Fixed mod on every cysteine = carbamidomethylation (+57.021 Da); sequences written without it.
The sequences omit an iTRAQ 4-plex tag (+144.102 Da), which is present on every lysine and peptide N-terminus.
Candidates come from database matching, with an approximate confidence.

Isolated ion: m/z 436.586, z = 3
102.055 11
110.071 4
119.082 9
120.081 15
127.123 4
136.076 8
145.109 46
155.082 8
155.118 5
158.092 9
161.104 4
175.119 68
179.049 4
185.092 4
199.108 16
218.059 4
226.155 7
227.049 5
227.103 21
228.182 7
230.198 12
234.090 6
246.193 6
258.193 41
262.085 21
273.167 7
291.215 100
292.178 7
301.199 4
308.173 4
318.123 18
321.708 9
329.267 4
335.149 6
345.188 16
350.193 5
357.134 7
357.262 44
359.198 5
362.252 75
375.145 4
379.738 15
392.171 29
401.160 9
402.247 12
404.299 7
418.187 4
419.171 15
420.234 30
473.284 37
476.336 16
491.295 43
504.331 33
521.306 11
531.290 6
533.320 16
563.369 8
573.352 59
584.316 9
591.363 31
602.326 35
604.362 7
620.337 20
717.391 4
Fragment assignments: 291.215 is y1 +K | 362.252 is y2 +A | 491.295 is y3 +E | 620.337 is y4 +E | 717.391 is y5 +P | 359.198 is y5(2+) | 258.193 is b1 +I | 357.262 is b2 +V | 504.331 is b3 +F | 591.363 is b4 +S | 473.284 is y3-H2O | 602.326 is y4-H2O | 350.193 is y5-H2O(2+) | 573.352 is b4-H2O | 230.198 is a1 | 329.267 is a2 | 476.336 is a3 | 563.369 is a4 | 185.092 is SP internal | 199.108 is PE-CO internal | 227.103 is PE internal | 102.055 is E immonium | 120.081 is F immonium | 145.109 is cleaved tag
Peptide: IVFSPEEAK
Match confidence: very strong, 99%
Modifications: only the fixed ones | Backbone bonds with an ion: 8 of 8 | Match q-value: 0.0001 | From protein: Succinate--CoA ligase [ADP-forming] subunit beta, mitochondrial (Sucla2, Q9Z2I9) | Taxon: Mus musculus | Neutral mass: 1306.736 Da | Order not fixed by the main ion series: none

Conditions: Derived from Mus musculus. Sample details: material: sperm; itraq mix: Cmtm4 knockout and wild type. The sample was digested using trypsin. The data come from Q Exactive.